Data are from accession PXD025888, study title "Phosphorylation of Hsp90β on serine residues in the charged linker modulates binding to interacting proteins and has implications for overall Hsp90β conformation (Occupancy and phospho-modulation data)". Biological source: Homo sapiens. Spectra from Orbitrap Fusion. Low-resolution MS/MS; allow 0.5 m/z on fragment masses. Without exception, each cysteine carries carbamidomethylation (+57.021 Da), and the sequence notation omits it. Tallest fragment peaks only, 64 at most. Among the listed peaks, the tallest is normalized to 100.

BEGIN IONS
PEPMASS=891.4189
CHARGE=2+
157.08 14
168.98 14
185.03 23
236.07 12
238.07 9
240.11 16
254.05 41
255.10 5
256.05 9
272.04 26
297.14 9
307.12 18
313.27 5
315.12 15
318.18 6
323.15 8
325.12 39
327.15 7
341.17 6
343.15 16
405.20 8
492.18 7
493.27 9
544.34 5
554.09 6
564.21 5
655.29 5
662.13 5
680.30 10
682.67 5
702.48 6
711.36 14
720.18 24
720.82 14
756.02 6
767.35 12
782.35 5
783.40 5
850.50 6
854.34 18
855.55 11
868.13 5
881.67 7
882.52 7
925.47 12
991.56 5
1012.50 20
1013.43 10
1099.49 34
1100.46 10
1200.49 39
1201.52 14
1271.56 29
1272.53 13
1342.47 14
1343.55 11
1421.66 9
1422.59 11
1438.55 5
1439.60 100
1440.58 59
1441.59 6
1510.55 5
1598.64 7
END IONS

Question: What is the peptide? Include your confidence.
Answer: SPSAPAATSSASSSTSSYK[Label:13C(6)15N(2)]
Confidence: 99%
Not ruled out: none

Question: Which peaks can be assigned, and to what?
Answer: 1439.60 -> y15 | 1440.58 -> y15+i | 254.05 -> b3-H2O | 325.12 -> b4-H2O | 1200.49 -> y12 | 1099.49 -> y11 | 1271.56 -> y13 | 272.04 -> b3 | 720.18 -> y15²⁺ | 185.03 -> b2 | 1012.50 -> y10 | 854.34 -> y8 | 343.15 -> b4 | 315.12 -> a4 | 711.36 -> y15-H2O²⁺ | 1201.52 -> y12+i | 1342.47 -> y14 | 157.08 -> a2 | 925.47 -> y9 | 767.35 -> y7 | 1343.55 -> y14+i | 1422.59 -> y15-NH3 | 1013.43 -> y10+i | 1100.46 -> y11+i | 680.30 -> y6 | 493.27 -> b6-H2O | 1421.66 -> y15-H2O | 405.20 -> y3 | 882.52 -> parent-H2O²⁺ | 492.18 -> y4 | 756.02 -> y16²⁺ | 318.18 -> y2 | 1510.55 -> y16 | 564.21 -> b7-H2O | 655.29 -> a8

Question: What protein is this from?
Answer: Leucine-rich repeat-containing protein 41 (LRRC41, Q15345), residues 357 to 375.

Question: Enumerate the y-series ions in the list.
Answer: y2, y3, y4, y6, y7, y8, y9, y10, y11, y12, y13, y14, y15 and y16.

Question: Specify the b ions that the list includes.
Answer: b2, b3 and b4.

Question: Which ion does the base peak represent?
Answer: Peak m/z 1439.60 -> y15: the last 15 residues (PAATSSASSSTSSYK), charge 1+.